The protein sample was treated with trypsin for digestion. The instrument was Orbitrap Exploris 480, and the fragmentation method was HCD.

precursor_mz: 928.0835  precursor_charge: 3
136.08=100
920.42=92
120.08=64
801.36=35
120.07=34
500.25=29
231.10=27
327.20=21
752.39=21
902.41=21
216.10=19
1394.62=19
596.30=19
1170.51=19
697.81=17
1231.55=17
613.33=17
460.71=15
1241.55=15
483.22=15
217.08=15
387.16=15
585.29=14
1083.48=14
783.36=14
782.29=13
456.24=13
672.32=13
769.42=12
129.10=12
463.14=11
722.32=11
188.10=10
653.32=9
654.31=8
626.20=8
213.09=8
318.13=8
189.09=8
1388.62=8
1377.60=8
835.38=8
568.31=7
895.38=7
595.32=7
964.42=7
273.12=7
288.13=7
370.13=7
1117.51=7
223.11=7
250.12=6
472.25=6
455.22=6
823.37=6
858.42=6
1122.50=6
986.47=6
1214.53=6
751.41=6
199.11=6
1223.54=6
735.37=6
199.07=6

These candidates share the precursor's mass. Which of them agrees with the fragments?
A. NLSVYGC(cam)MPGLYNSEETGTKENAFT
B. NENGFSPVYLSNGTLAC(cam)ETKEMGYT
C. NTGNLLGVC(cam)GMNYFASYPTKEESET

NTGNLLGVC(cam)GMNYFASYPTKEESET, choice C.

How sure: near certain, 99%
Marked peaks: immonium Y 136.08; y8 920.42; immonium F 120.08; y1 120.07; b5 500.25; y2-H2O 231.10; internal-PTK 327.20; b8-NH3 752.39; y8-H2O 902.41; b2 216.10; b13 1394.62; b6-NH3 596.30; y10 1170.51; b12 1231.55; b6 613.33; y8^2 460.71; y11 1241.55; b5-NH3 483.22; internal-ES 217.08; b4 387.16; internal-PTKEE 585.29; y9 1083.48; internal-PTKE 456.24; internal-PTKEES 672.32; b8 769.42; internal-C(cam)GMN 463.14; y6 722.32; a2 188.10; b7-NH3 653.32; y3-H2O 318.13; internal-ES-CO 189.09; y12 1388.62; b13-NH3 1377.60; b6-H2O 595.32; b3 273.12; b4-NH3 370.13; b11 1117.51; a5 472.25; y7 823.37; b10 986.47; b12-NH3 1214.53; b8-H2O 751.41; internal-PT 199.11; y11-H2O 1223.54; b2-NH3 199.07